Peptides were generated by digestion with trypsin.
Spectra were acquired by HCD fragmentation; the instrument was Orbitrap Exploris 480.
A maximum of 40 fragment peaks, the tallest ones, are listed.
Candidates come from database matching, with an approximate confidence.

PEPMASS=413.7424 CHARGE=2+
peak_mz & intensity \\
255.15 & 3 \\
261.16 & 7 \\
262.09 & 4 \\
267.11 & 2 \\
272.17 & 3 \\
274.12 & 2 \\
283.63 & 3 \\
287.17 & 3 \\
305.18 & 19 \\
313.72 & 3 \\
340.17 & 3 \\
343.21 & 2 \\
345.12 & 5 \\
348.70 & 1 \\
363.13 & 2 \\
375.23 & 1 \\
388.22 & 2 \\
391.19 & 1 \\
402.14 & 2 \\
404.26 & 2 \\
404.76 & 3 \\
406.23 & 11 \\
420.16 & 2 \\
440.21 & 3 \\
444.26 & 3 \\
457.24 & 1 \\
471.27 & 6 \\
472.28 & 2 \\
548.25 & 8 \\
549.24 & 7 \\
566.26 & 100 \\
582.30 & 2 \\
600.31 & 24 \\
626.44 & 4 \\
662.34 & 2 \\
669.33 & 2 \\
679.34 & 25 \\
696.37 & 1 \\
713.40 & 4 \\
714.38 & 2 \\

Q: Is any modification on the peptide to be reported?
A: None.

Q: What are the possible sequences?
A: LIEQAPR (99%)

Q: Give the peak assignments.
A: y2+ +PR 272.17, y3+ +A 343.21, y4+ +Q 471.27, y5+ +E 600.31, y6+ +I 713.40, y2-NH3+ 255.15, y5-H2O+ 582.30, y6-NH3+ 696.37
Likely also present: FIC[+57.0215]TTGK [z=2] - b2+ 261.16, y3+ 305.18, y4+ 406.23, y5+ 566.26, y6+ 679.34